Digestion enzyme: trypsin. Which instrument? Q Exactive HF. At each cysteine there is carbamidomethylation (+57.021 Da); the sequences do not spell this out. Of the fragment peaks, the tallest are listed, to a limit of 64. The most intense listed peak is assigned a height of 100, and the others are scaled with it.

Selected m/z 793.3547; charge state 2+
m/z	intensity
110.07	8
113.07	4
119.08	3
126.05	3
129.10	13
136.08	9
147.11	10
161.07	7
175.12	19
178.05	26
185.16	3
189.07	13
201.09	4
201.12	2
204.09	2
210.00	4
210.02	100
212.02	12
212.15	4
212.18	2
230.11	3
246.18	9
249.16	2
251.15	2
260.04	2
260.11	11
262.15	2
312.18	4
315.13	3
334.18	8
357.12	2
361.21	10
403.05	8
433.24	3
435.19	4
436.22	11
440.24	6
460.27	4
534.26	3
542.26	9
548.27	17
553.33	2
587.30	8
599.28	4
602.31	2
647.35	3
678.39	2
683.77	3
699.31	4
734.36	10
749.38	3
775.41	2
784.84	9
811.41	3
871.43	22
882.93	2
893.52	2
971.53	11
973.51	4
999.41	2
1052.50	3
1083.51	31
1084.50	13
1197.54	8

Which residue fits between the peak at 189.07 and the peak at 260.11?
Observed difference: 71.04. Matching residue: alanine (A). Residue mass: 71.04.

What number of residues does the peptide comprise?
Its length is 13 residues.

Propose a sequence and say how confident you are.
GMAENPDHFFQHR (99%)

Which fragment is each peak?
* 110.07 = imm(H)
* 161.07 = a2
* 175.12 = y1
* 189.07 = b2
* 260.11 = b3
* 312.18 = y2
* 315.13 = internal AEN
* 436.22 = y6(2+)
* 440.24 = y3
* 542.26 = y8(2+)
* 587.30 = y4
* 599.28 = y9(2+)
* 784.84 = parent-NH3(2+)
* 871.43 = y6
* 1083.51 = y8

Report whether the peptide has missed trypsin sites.
The peptide contains none.